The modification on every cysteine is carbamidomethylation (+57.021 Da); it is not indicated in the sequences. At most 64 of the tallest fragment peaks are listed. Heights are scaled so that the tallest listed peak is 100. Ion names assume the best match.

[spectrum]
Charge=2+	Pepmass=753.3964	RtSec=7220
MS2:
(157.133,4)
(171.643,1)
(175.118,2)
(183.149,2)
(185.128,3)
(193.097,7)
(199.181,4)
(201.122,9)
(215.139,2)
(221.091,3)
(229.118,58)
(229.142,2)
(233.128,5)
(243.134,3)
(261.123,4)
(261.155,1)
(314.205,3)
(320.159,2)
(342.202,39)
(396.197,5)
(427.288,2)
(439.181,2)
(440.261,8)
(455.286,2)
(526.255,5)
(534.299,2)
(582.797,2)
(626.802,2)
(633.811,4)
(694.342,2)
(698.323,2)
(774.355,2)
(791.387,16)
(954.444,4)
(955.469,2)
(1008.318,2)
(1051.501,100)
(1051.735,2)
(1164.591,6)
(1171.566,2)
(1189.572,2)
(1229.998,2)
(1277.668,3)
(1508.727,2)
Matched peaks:
mz,ion
175.118,y1
201.122,a2
215.139,EI-28 internal
229.118,b2
233.128,PY-28 internal
243.134,EI internal
261.123,PY internal
314.205,a3
342.202,b3
396.197,y6^2
427.288,a4
455.286,b4
526.255,y8^2
534.299,y4
582.797,y9^2
774.355,y6-17
791.387,y6
954.444,y7
1051.501,y8
1164.591,y9
1277.668,y10
What it could be:
  VEIIPYPCYPVR (99%)
Modifications: only the fixed ones
Formula: C71H108N16O18S
Intensity explained: 81%
Bond coverage: 7 of 11
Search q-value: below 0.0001
Taxon: Aquifex aeolicus
Measured neutral mass: 1504.778 Da
Order not fixed by the main ion series: V1-E2, P7-C8, Y9-V11

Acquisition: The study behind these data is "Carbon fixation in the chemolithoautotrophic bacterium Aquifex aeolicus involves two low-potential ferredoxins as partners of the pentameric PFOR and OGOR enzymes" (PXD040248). The biological source of the sample is Aquifex aeolicus. Conditions of this sample: strain: VF5; material: cells; medium: SME mineral medium with H2/CO2 and thiosulfate; time: late exponential phase; extract: soluble fraction. enzyme=trypsin. Tandem mass spectra were obtained on Q Exactive by means of HCD fragmentation.